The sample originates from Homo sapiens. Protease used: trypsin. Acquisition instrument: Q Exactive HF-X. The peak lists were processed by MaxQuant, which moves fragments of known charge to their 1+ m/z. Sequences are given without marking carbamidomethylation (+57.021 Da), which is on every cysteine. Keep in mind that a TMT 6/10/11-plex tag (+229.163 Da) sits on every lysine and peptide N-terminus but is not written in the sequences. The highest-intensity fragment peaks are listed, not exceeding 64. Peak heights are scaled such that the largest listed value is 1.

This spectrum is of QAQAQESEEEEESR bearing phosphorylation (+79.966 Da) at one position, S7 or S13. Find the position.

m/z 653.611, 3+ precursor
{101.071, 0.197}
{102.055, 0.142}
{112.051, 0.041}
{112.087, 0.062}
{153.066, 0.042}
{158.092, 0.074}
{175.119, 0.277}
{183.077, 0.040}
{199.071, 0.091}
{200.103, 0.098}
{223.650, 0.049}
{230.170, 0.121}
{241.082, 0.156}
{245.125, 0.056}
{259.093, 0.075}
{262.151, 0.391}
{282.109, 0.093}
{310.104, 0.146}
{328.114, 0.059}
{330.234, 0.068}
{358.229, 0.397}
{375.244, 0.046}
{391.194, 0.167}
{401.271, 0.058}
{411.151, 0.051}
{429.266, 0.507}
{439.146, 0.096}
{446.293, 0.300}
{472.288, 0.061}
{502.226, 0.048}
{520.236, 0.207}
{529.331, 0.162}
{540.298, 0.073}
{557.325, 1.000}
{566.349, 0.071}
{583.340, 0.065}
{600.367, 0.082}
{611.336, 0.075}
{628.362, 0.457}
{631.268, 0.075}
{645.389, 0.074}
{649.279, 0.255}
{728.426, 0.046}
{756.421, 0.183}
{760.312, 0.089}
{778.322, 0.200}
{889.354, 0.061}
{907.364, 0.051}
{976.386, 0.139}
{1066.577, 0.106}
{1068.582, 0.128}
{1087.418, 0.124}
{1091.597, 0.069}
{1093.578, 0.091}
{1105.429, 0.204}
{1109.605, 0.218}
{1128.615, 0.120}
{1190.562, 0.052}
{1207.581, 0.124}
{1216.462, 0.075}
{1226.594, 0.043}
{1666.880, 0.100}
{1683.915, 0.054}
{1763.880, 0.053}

The modification sits at S7, so the peptide is QAQAQES[Phospho]EEEEESR. The observation of y2+ at 262.151, y4+ at 520.236 and y5+ at 649.279 is consistent with S7 and inconsistent with S13.

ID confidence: 99%
Peaks accounted for: {"175.119": "y1+", "262.151": "y2+", "391.194": "y3+", "520.236": "y4+", "649.279": "y5+", "778.322": "y6+", "907.364": "y7+", "358.229": "b1+", "429.266": "b2+", "557.325": "b3+", "628.362": "b4+", "756.421": "b5+", "158.092": "y1-NH3+", "245.125": "y2-NH3+", "502.226": "y4-H2O+", "631.268": "y5-H2O+", "760.312": "y6-H2O+", "889.354": "y7-H2O+", "976.386": "y8-H3PO4+", "1105.429": "y9-H3PO4+", "540.298": "b3-NH3+", "611.336": "b4-NH3+", "330.234": "a1+", "401.271": "a2+", "529.331": "a3+", "600.367": "a4+", "728.426": "a5+", "200.103": "int(AQ)", "241.082": "int(EE-H2O)", "259.093": "int(EE)", "101.071": "imm(Q)", "102.055": "imm(E)", "112.087": "imm(R-NH3)", "230.170": "whole tag"}